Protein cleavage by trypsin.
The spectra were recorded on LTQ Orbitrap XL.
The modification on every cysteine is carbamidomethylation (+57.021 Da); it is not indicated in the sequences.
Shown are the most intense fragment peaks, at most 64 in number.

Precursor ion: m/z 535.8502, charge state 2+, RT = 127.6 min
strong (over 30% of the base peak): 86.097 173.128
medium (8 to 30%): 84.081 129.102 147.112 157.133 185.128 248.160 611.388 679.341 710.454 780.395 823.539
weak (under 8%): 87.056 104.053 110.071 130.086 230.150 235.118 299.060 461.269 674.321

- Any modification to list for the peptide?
  No reportable modification.

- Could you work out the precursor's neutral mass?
  Result 1069.686 Da; calc: (m/z − 1.00728) × 2.

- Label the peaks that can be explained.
  imm K-NH3 at 84.081; imm L/I at 86.097; y1-H2O at 129.102; y1-NH3 at 130.086; y1 at 147.112; y2-H2O at 230.150; y2 at 248.160; b5 at 611.388; b6 at 710.454; b7 at 823.539

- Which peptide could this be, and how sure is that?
  RIDIIVLTK (confidence 98%)

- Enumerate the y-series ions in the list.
  y1 and y2.

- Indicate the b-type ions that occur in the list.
  b5, b6 and b7.